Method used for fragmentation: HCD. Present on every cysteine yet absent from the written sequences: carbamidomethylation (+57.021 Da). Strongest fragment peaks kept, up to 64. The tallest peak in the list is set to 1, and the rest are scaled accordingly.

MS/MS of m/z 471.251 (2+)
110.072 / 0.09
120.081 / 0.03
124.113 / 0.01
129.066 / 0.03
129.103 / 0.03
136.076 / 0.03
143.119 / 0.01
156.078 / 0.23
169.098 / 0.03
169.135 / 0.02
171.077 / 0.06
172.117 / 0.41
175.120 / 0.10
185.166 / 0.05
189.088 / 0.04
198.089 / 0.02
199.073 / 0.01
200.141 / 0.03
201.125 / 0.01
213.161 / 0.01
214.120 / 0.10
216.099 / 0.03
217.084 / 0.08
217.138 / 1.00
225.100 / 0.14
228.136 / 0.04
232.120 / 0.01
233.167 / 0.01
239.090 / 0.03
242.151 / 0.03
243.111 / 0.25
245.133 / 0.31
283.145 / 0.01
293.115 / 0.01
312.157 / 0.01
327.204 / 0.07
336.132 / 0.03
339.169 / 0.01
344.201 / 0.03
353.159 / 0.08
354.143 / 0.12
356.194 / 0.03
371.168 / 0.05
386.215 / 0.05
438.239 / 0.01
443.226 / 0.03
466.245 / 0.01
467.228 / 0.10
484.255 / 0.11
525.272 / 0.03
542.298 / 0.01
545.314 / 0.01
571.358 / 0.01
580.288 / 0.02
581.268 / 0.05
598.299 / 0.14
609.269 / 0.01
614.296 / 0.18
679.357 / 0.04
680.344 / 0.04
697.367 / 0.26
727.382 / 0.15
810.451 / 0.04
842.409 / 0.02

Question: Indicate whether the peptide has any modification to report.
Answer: No modifications to list.

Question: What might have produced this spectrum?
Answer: MLVNLQSH [firm]

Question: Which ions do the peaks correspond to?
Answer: imm H at 110.072, y1 at 156.078, internal LV-CO at 185.166, internal QS-H2O at 198.089, internal NL-CO at 200.141, internal LV at 213.161, internal VN at 214.120, internal QS at 216.099, a2 at 217.138, y2-H2O at 225.100, internal NL at 228.136, internal LQ at 242.151, y2 at 243.111, b2 at 245.133, internal LVN at 327.204, b3 at 344.201, y3-H2O at 353.159, y3-NH3 at 354.143, internal NLQ at 356.194, y3 at 371.168, internal NLQS at 443.226, y4-H2O at 466.245, y4-NH3 at 467.228, y4 at 484.255, y5-H2O at 580.288, y5-NH3 at 581.268, y5 at 598.299, y6-H2O at 679.357, y6-NH3 at 680.344, y6 at 697.367, y7 at 810.451

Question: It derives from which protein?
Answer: Olfactory receptor 1D2 (OR1D2, P34982), residues 81 to 88.